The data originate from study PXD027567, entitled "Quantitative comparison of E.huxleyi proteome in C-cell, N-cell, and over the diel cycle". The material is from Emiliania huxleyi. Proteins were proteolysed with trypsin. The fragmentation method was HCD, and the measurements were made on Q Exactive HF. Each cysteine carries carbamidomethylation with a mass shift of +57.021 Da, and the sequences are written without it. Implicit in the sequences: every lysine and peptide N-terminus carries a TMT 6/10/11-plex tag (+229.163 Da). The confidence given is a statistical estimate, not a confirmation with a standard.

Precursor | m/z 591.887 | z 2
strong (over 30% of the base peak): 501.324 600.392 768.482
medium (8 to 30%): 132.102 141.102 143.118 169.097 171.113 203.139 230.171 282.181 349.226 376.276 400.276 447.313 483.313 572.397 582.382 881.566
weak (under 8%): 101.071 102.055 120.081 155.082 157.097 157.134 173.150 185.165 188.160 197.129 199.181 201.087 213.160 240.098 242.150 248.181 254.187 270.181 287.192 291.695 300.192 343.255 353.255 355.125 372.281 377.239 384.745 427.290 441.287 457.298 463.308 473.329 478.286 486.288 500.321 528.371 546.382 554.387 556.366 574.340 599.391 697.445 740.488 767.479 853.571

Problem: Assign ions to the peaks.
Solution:
132.102,y1 +L
203.139,y2 +A
287.192,b1 +G
400.276,b2 +L
501.324,b3 +T
600.392,b4 +V
697.445,b5 +P
768.482,b6 +A
881.566,b7 +L
483.313,b3-H2O
582.382,b4-H2O
372.281,a2
473.329,a3
572.397,a4
740.488,a6
853.571,a7
141.102,int. PA-CO
143.118,int. VA-CO
169.097,int. PA
171.113,int. VA
185.165,int. LV-CO
197.129,int. VP
213.160,int. LV
282.181,int. PAL
230.171,cleaved tag

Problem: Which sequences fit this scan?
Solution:
1. GLTVPALVAL (99%)

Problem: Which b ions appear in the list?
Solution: b1, b2, b3, b4, b5, b6 and b7.

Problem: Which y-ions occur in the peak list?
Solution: y1 and y2.